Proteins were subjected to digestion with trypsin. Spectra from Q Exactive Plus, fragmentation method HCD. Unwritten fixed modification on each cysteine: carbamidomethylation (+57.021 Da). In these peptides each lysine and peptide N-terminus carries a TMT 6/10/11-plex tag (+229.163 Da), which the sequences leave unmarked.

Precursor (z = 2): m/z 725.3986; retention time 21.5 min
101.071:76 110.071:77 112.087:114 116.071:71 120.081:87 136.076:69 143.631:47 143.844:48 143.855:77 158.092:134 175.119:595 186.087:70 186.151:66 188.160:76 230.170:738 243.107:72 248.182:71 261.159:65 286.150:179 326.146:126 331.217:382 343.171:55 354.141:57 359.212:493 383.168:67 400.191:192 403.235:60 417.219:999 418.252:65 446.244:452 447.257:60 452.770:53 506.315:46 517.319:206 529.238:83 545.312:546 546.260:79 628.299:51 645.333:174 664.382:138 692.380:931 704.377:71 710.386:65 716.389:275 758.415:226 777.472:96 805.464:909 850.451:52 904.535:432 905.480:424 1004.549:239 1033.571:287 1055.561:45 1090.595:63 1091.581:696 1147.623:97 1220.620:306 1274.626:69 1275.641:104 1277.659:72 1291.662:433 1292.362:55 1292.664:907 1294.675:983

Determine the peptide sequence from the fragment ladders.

Precursor (2+) at m/z 725.3986: neutral mass 1448.783 Da.

The y series goes from the C-terminus, and its starting value is water plus a proton (19.018):
y1 175.119: +156.101 = R
y ion 417.219: +242.100 = a gap consistent with N + Q
y ion 546.260: +129.041 = E
y ion 645.333: +99.073 = V
y ion 758.415: +113.082 = L/I
y ion 905.480: +147.065 = F
y ion 1004.549: +99.069 = V
y ion 1091.581: +87.032 = S
Last y ion to MH+: 358.21 = E with the terminal +229.16

b-ion series, N-terminus onward, starting at 1.007 (a proton):
b1 359.212: +358.205 = E with the terminal +229.16
b2 446.244: +87.032 = S
b3 545.312: +99.068 = V
b4 692.380: +147.068 = F
b5 805.464: +113.084 = L/I
b6 904.535: +99.071 = V
b7 1033.571: +129.036 = E
b8 1090.595: +57.024 = G
b9 1147.623: +57.028 = G
What remains between the final b ion and the whole peptide (MH+, less water)? 284.16 = a gap consistent with Q + R

The complement of y 175.119 lies 128.06 from b 1147.623: Q

Record: peptide ESVFIVEGGQR, matched; mass 1448.783 Da, calculated. Note that the steps do not separate L from I.

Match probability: 99%
Peak annotations:
imm Q: 101.071
imm R-NH3: 112.087
imm F: 120.081
y1-NH3: 158.092
y1: 175.119
int. GQ: 186.087
tag ion: 230.170
int. GGQ: 243.107
int. FI: 261.159
y2-NH3: 286.150
a1: 331.217
y3-NH3: 343.171
b1: 359.212
y4-NH3: 400.191
y4: 417.219
a2: 418.252
b2: 446.244
int. SVFI: 447.257
a3: 517.319
y5-NH3: 529.238
b3: 545.312
y5: 546.260
y6-NH3: 628.299
y6: 645.333
a4: 664.382
b4: 692.380
p-H2O 2+: 716.389
y7: 758.415
a5: 777.472
b5: 805.464
b6: 904.535
y8: 905.480
y9: 1004.549
b7: 1033.571
b8: 1090.595
y10: 1091.581
b9: 1147.623